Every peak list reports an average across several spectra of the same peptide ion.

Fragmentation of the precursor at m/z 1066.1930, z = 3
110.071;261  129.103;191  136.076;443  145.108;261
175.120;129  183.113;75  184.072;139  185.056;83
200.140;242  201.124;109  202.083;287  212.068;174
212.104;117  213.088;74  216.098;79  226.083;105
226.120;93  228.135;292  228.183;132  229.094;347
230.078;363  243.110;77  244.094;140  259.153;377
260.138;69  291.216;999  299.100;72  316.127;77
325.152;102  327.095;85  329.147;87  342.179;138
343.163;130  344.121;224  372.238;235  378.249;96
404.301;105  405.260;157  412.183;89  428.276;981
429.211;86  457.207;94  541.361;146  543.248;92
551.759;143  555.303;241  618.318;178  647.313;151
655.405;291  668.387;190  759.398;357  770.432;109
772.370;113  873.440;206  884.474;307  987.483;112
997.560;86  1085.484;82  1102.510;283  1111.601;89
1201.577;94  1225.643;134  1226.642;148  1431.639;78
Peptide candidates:
#1 [iTRAQ4plex]-NINC[Carbamidomethyl]INNDVDNINSNINNINDNIHK[iTRAQ4plex] - very high
Molecular formula: C125[13C]6H214N42[15N]2O47S
Calculated mass: 3195.5571 Da
Bonds covered: 16 of 24
Peak identities: y1 (291.216), y2 (428.276), y3 (541.361), y4 (655.405), y5 (770.432), y6 (884.474), y7 (997.560), y8 (1111.601), y9 (1225.643), b1 (259.153), b2 (372.238), b5 (759.398), b6 (873.440), b7 (987.483), b8 (1102.510), b9 (1201.577), b8-NH3 (1085.484), int. NS-H2O (184.072), int. IN-CO (200.140), int. NS (202.083), int. IN (228.135), int. NN (229.094), int. ND (230.078), int. NSN (316.127), int. NDV (329.147), int. INN (342.179), int. DNI (343.163), int. NND (344.121), int. NINS (429.211), int. INND (457.207), immonium H (110.071), intact tag (145.108), y9 isotope (1226.642)

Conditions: Derived from Plasmodium falciparum. Fragmentation method: HCD.